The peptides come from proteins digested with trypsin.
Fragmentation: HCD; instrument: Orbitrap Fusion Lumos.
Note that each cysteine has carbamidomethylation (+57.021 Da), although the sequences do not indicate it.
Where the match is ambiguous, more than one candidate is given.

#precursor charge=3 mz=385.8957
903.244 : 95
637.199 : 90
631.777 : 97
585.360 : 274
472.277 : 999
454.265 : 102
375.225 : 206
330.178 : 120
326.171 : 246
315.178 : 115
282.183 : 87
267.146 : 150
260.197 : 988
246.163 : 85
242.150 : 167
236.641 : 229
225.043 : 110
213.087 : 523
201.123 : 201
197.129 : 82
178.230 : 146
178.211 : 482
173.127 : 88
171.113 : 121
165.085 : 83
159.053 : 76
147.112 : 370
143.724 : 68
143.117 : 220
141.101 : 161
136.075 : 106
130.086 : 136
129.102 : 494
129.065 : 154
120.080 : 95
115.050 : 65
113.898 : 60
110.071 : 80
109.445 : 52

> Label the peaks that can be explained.
  129.065 b2
  129.102 y1-H2O
  130.086 y1-NH3
  143.117 int(GL-CO)
  147.112 y1
  171.113 int(GL)
  173.127 int(LS-CO)
  201.123 int(LS)
  213.087 int(PD)
  236.641 y4 2+
  242.150 b3
  260.197 y2
  326.171 int(LPD)
  330.178 int(SK[GG])
  375.225 y3
  454.265 y4-H2O
  472.277 y4
  585.360 y5

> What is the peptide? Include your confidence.
AGLSK[GG]LPDLK [0.99]

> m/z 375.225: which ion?
The m/z 375.225 peak is y3, meaning the last 3 residues (DLK), charge 1+.

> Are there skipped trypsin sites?
There are none.